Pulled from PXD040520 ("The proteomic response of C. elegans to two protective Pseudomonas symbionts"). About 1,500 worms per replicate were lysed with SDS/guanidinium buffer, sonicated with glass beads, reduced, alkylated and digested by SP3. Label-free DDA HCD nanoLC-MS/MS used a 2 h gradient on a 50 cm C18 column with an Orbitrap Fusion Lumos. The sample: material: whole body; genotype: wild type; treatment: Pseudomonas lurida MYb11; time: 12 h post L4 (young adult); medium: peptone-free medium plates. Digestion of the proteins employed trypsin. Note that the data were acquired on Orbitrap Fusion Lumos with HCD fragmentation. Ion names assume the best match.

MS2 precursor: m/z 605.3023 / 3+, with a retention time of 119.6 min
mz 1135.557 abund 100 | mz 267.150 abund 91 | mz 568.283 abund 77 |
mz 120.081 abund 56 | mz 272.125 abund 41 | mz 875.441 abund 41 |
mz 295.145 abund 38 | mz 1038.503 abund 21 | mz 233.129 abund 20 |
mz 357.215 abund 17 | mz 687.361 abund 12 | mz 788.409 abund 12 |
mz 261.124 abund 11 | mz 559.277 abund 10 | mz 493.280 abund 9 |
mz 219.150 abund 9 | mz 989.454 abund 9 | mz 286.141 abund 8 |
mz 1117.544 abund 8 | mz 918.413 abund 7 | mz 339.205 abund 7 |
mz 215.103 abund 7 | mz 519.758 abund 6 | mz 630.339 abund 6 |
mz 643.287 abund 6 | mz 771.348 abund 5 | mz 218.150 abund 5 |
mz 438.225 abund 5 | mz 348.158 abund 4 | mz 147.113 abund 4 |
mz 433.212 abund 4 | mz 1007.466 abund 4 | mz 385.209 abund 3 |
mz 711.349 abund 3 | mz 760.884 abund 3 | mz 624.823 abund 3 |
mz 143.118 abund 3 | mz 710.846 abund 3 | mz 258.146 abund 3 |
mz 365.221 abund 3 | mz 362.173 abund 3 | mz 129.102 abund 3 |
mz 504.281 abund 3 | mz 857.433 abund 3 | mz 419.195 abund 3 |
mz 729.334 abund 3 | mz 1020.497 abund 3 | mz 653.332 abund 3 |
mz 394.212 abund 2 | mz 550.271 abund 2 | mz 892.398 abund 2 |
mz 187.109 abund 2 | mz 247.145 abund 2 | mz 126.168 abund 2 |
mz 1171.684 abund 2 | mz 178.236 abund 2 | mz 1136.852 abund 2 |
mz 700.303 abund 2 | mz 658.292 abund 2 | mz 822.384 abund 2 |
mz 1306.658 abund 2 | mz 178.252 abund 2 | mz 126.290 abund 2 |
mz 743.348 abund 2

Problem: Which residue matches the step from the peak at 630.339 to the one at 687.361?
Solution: The difference is 57.022, which corresponds to glycine (G), residue mass 57.021.

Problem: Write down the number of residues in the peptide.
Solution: Residues: 17.

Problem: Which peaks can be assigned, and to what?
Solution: 120.081 -> immonium F, 129.102 -> y1-H2O, 147.113 -> y1, 187.109 -> int VD-CO, 215.103 -> int VD, 218.150 -> y2, 233.129 -> int PY-CO, 247.145 -> y5++, 261.124 -> int PY, 267.150 -> a2, 272.125 -> int VDG, 286.141 -> int DGL, 295.145 -> b2, 348.158 -> int PYS, 362.173 -> int FVD, 365.221 -> y3, 385.209 -> int VDGL, 394.212 -> b3, 419.195 -> int FVDG, 438.225 -> y9++, 493.280 -> y5, 519.758 -> y10++, 559.277 -> y11-H2O++, 568.283 -> y11++, 624.823 -> y12++, 630.339 -> y6, 643.287 -> int PYSTGH, 653.332 -> y13++, 687.361 -> y7, 710.846 -> y14++, 711.349 -> y14++ isotope, 788.409 -> y8, 857.433 -> y9-H2O, 875.441 -> y9, 1020.497 -> y10-H2O, 1038.503 -> y10, 1117.544 -> y11-H2O, 1135.557 -> y11

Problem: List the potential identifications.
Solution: FFVDGLPYSTGHGAFAK
Confidence in the match: near certain, 99%

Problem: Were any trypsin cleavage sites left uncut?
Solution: None were missed.

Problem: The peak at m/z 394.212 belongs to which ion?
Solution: At m/z 394.212: b3, corresponding to the first 3 residues (FFV), charge 1+.